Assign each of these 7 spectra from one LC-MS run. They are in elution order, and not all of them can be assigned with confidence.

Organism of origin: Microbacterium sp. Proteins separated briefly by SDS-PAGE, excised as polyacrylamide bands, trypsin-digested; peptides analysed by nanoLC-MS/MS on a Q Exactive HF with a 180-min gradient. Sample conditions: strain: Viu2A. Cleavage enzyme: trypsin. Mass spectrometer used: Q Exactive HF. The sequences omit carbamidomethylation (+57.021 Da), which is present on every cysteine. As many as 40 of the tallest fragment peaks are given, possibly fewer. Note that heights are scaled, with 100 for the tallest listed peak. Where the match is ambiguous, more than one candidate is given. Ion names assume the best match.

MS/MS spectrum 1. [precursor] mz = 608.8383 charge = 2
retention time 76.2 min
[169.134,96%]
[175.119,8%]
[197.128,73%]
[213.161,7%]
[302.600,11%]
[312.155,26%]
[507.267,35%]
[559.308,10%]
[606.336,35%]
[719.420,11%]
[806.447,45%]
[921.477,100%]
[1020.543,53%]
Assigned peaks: 175.12 y1+ | 507.27 y4+ | 606.34 y5+ | 719.42 y6+ | 806.45 y7+ | 921.48 y8+ | 1020.54 y9+ | 559.31 y10++ | 197.13 b2+ | 169.13 a2+ | 213.16 int LV | 312.16 int PVD
Peptide matches:
* VPVDSLVFGQR 99%

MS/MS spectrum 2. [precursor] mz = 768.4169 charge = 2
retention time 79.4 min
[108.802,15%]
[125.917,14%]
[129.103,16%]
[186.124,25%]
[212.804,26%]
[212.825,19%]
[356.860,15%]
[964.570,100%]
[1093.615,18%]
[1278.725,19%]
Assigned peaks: 964.57 y8+ | 1093.62 y9+ | 1278.73 y11+ | 186.12 int GK
Peptide matches:
* EQGKEPVFYLIGR 90%

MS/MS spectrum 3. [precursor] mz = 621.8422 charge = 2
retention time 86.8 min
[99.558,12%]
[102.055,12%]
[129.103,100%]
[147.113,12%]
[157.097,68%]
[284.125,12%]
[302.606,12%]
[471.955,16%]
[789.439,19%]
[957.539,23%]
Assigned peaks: 147.11 y1+ | 789.44 y7+ | 957.54 y9+ | 157.10 b2+ | 129.10 a2+ | 284.13 int PAD | 102.06 imm. E
Peptide matches:
* GVEPADAMVLLK 90%

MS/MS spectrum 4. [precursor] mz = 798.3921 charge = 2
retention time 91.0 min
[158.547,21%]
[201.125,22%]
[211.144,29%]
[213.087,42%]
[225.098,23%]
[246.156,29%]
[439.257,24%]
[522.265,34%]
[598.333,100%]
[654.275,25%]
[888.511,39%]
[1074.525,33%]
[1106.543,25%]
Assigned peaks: 246.16 y2+ | 522.27 y4+ | 1106.54 y9+ | 1074.53 b9+
Peptide matches:
* FRADNLIEDFEAR 90%

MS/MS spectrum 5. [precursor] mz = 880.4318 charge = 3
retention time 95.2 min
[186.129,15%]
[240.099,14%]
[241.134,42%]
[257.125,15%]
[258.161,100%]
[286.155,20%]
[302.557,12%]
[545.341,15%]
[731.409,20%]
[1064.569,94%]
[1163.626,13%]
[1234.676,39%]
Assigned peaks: 545.34 y4+ | 731.41 y6+ | 1064.57 y9+ | 1163.63 y10+ | 1234.68 y11+ | 286.16 b2+ | 258.16 a2+ | 257.13 int QQ
Peptide matches:
* WVQQTDFQNEEAVGYLADRLEK 90%

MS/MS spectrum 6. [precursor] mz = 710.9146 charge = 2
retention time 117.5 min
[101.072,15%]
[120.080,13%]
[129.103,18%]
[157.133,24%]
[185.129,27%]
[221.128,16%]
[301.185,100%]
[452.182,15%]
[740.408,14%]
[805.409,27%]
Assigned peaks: 301.19 y3+ | 185.13 b2+ | 129.10 y1-H2O+ | 157.13 a2+ | 120.08 imm. F
Peptide matches:
* IATFGAFVSLLPGK 60%

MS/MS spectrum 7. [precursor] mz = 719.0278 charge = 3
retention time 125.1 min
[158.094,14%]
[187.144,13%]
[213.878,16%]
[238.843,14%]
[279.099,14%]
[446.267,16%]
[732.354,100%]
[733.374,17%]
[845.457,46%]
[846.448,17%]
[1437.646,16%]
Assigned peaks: 446.27 y4+ | 732.35 y7+ | 845.46 y8+ | 158.09 y1-NH3+ | 279.10 int DY
Peptide matches:
* AENALDYVLGYTIGNDVTAR 60%